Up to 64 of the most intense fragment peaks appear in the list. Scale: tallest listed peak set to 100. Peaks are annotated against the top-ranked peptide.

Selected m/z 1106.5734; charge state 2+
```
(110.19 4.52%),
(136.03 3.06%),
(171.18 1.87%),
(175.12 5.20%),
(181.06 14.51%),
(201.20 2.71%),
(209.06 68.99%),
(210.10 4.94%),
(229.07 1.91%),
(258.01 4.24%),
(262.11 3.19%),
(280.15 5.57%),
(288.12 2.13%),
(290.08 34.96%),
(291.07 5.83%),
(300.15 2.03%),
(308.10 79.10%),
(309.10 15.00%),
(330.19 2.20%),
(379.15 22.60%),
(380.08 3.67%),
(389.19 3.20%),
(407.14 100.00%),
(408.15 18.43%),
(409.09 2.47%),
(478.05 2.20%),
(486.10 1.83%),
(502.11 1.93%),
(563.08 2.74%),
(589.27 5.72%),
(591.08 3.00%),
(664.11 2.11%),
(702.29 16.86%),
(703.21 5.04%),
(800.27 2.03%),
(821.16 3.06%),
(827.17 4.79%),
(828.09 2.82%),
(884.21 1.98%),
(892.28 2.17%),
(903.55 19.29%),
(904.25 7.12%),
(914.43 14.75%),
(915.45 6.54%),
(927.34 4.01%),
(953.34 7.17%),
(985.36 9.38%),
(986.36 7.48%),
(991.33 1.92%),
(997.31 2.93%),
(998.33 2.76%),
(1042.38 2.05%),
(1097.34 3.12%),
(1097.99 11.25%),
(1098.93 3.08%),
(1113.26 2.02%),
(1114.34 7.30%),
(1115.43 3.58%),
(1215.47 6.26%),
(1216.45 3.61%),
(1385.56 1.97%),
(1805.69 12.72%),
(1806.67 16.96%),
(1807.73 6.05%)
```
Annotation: 175.12 is y1 | 288.12 is y2 | 502.11 is y4 | 589.27 is y5 | 702.29 is y6 | 914.43 is y8 | 985.36 is y9 | 1114.34 is y10 | 1215.47 is y11 | 1385.56 is y13 | 1805.69 is y16 | 903.55 is y16 2+ | 209.06 is b2 | 308.10 is b3 | 407.14 is b4 | 664.11 is b6 | 827.17 is b7 | 884.21 is b8 | 997.31 is b9 | 800.27 is y7-NH3 | 290.08 is b3-H2O | 389.19 is b4-H2O | 486.10 is b5-H2O | 181.06 is a2 | 280.15 is a3 | 379.15 is a4 | 136.03 is immonium Y | 408.15 is b4 13C | 703.21 is y6 13C | 828.09 is b7 13C | 915.45 is y8 13C | 986.36 is y9 13C | 1115.43 is y10 13C | 1216.45 is y11 13C | 1806.67 is y16 13C
Sequence: HAVVPC(cam)YGLTEAPDISTIIR (very high, 99%)
Formula: C98H158N26O30S | Calculated mass: 2211.1358 Da | Error: -1.6 ppm | Observed mass: 2211.132 Da | Order not shown by the fragments: H1-A2, P5-C6, P13-D14, T17-I18

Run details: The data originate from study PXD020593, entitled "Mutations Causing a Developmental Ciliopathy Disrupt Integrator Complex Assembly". The study's record names Drosophila melanogaster and Homo sapiens. The sample: strain: S2. Digestion was done with trypsin. The mass spectrometer was Orbitrap Fusion. Fragment tolerance: 0.5 m/z.